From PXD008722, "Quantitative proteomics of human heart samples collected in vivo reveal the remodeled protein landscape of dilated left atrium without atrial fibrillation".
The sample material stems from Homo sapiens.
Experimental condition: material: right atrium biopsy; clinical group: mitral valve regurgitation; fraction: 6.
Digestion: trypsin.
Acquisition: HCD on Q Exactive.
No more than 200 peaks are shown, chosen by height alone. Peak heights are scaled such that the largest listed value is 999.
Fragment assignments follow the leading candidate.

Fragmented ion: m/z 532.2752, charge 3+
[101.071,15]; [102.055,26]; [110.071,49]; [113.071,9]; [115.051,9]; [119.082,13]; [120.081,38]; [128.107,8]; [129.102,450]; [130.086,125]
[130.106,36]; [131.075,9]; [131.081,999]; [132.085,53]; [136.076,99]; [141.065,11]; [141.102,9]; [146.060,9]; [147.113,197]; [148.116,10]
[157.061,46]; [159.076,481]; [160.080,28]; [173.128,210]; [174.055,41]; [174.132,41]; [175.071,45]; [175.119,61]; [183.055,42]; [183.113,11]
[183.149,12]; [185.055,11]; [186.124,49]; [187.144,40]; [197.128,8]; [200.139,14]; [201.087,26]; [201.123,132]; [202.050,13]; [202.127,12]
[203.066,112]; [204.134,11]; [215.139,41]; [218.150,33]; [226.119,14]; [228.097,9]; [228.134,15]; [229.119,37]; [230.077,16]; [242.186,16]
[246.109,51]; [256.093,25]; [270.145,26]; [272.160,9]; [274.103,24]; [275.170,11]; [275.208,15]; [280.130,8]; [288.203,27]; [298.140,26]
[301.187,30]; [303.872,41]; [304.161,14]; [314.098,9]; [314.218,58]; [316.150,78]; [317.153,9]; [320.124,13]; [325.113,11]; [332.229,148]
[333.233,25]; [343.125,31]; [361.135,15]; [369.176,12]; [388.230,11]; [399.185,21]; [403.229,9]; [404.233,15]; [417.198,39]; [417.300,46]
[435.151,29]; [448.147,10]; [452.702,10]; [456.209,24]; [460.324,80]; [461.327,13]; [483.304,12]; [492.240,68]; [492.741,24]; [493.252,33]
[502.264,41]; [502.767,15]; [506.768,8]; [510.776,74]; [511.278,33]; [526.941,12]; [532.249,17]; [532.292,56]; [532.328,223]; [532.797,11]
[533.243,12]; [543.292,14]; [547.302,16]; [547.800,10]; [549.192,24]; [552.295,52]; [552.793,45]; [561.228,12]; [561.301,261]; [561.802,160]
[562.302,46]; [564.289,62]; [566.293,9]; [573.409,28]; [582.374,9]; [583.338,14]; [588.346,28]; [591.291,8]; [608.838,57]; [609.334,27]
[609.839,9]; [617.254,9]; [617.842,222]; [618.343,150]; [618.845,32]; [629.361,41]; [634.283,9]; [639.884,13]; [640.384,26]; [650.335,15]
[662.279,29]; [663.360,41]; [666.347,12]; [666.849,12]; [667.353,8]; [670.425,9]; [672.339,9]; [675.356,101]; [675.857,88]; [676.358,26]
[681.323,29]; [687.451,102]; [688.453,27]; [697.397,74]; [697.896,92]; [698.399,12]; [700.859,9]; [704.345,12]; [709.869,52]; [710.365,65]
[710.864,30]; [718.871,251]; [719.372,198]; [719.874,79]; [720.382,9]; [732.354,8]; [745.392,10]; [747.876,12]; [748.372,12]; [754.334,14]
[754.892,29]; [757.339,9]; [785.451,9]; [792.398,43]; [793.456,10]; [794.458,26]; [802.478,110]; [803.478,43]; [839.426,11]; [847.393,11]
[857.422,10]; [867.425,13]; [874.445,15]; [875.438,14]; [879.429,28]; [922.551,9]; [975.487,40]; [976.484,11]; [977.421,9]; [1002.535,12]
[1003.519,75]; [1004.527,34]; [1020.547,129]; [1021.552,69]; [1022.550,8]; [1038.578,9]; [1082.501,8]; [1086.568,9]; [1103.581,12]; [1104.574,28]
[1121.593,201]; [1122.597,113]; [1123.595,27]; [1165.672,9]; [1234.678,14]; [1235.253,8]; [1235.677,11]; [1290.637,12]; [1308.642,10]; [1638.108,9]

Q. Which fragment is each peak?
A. 147.113: y1 | 275.208: y2 | 332.229: y3 | 460.324: y4 | 573.409: y5 | 687.451: y6 | 802.478: y7 | 1020.547: y8 | 510.776: y8 2+ | 1121.593: y9 | 561.301: y9 2+ | 1234.678: y10 | 617.842: y10 2+ | 675.356: y11 2+ | 718.871: y12 2+ | 159.076: b2 | 246.109: b3 | 361.135: b4 | 129.102: y1-H2O | 130.086: y1-NH3 | 314.218: y3-H2O | 670.425: y6-NH3 | 785.451: y7-NH3 | 1002.535: y8-H2O | 1003.519: y8-NH3 | 502.264: y8-NH3 2+ | 1103.581: y9-H2O | 1104.574: y9-NH3 | 552.295: y9-H2O 2+ | 608.838: y10-H2O 2+ | 666.347: y11-H2O 2+ | 709.869: y12-H2O 2+ | 710.365: y12-NH3 2+ | 745.392: y13-H2O 2+ | 141.065: b2-H2O | 228.097: b3-H2O | 343.125: b4-H2O | 456.209: b5-H2O | 131.081: a2 | 175.071: int(SD-CO) | 185.055: int(SD-H2O) | 186.124: int(KG) | 187.144: int(LT-CO) | 197.128: int(LT-H2O) | 200.139: int(NL-CO) | 201.123: int(DL-CO) | 203.066: int(SD) | 215.139: int(LT) | 228.134: int(NL) | 229.119: int(DL) | 230.077: int(DN) | 242.186: int(LK) | 256.093: int(ASD-H2O) | 274.103: int(ASD) | 298.140: int(SDL-H2O) | 316.150: int(SDL) | 320.124: int(TW(diox)) | 417.198: int(SDLT) | 435.151: int(TW(diox)D) | 448.147: int(W(diox)DN) | 549.192: int(TW(diox)DN) | 561.228: int(W(diox)DNL) | 130.106: y1-H2O iso1 | 132.085: a2 iso1 | 148.116: y1 iso1 | 160.080: b2 iso1 | 202.127: int(DL-CO) iso1 | 317.153: int(SDL) iso1 | 333.233: y3 iso1 | 461.327: y4 iso1 | 502.767: y8-NH3 2+ iso1 | 511.278: y8 2+ iso1 | 552.793: y9-H2O 2+ iso1 | 561.802: y9 2+ iso1 | 562.302: y9 2+ iso2 | 609.334: y10-H2O 2+ iso1 | 609.839: y10-H2O 2+ iso2 | 618.343: y10 2+ iso1 | 618.845: y10 2+ iso2 | 666.849: y11-H2O 2+ iso1 | 667.353: y11-H2O 2+ iso2 | 675.857: y11 2+ iso1 | 676.358: y11 2+ iso2 | 688.453: y6 iso1 | 710.864: y12-NH3 2+ iso1 | 719.372: y12 2+ iso1 | 719.874: y12 2+ iso2 | 720.382: y12 2+ iso3 | 803.478: y7 iso1 | 1004.527: y8-NH3 iso1 | 1021.552: y8 iso1 | 1022.550: y8 iso2 | 1122.597: y9 iso1 | 1123.595: y9 iso2 | 1235.677: y10 iso1

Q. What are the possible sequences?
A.
1. SASDLTW(diox)DNLKGKK, probability 0.90

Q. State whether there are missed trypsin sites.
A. Missed cleavage count: 2; located after K11 and K13.

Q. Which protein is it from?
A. Serotransferrin (TF, P02787), residues 454 to 467.